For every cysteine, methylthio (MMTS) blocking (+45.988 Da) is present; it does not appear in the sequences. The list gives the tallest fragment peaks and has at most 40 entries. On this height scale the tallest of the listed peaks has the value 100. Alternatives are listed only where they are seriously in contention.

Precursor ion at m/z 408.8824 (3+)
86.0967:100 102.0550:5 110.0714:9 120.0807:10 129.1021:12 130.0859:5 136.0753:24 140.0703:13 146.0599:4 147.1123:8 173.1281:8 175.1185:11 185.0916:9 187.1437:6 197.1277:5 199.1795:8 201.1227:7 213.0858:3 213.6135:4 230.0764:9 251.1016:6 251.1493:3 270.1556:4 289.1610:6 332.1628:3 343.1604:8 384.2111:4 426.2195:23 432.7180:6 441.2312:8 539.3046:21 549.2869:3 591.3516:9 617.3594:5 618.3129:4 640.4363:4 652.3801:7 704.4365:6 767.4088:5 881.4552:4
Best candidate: ETINDILHNR
Confidence in the match: high, 99%
Could also be: none found
Modified residues: none | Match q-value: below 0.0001 | Measured neutral mass: 1223.625 Da | Stretches of unproven order: E1-I3, D5-I6
Peak identities: 175.1185 -> y1 | 289.1610 -> y2 | 426.2195 -> y3 | 213.6135 -> y3(2+) | 539.3046 -> y4 | 270.1556 -> y4(2+) | 767.4088 -> y6 | 384.2111 -> y6(2+) | 881.4552 -> y7 | 441.2312 -> y7(2+) | 432.7180 -> y7-17(2+) | 213.0858 -> b2-18 | 102.0550 -> a1 | 230.0764 -> int ND | 251.1493 -> int LH | 343.1604 -> int IND | 86.0967 -> L/I immonium | 110.0714 -> H immonium

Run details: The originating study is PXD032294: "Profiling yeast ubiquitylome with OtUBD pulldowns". Sample organism: Saccharomyces cerevisiae. Conditions of this sample: material: whole cell lysate, affinity pulldown eluate; medium: YPD; time: mid-exponential phase. Peptides were produced with trypsin as the protease. The instrument was Q Exactive.